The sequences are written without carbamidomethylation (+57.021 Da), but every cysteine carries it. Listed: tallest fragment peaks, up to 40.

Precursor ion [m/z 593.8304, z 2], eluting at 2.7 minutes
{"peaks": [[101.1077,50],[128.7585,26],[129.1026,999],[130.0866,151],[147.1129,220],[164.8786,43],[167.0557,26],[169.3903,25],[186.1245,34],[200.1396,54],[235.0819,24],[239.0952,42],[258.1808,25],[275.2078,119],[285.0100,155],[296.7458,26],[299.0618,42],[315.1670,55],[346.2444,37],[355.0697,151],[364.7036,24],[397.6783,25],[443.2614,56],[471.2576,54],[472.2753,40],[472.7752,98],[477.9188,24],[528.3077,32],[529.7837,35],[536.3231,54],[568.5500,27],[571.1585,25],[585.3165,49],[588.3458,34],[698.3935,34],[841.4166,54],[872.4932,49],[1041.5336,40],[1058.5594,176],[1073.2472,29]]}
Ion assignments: y1 (147.1129) | y2 (275.2078) | y3 (346.2444) | y5 (588.3458) | y8 (872.4932) | y10 (1058.5594) | y10^2+ (529.7837) | b2 (186.1245) | b3 (315.1670) | b5 (471.2576) | b8 (841.4166) | y1-H2O (129.1026) | y1-NH3 (130.0866) | y2-NH3 (258.1808) | y10-NH3 (1041.5336) | a1 (101.1077) | a5 (443.2614) | parent-NH3^2+ (585.3165)
Call: KGEGVQNQAKK (confidence 99%)
Mods: none | Molecular formula: C49H87N17O17 | Theoretical neutral mass: 1185.6466 Da | Matched intensity: 69% | Backbone bonds with an ion: 8 of 10 | Organism: Mus musculus | Neutral mass: 1185.646 Da

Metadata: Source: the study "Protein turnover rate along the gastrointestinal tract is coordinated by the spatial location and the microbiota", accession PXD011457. In terms of species, the sample is from Mus musculus. Recorded for this sample: fraction: SAX fraction pH 11. Digestion was done with trypsin. The technique used to fragment the peptides was HCD.